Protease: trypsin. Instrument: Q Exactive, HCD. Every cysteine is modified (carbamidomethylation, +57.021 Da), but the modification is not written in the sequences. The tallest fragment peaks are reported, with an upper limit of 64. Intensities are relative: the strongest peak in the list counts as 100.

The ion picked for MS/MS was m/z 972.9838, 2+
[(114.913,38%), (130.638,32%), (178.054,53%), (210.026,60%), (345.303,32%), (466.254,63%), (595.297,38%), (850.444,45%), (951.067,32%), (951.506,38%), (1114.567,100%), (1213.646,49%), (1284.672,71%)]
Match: SGSPANFAVYTGVVEPHGR [90%]
Modified residues: none
Precursor mass error: +2.1 ppm
Cleavages seen: 6 of 18
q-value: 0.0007
Observed mass: 1943.953 Da
Cleavage: one end was not made by the enzyme
Fragment ions: 466.25 y4; 595.30 y5 +E; 951.51 y9; 1114.57 y10 +Y; 1213.65 y11 +V; 1284.67 y12 +A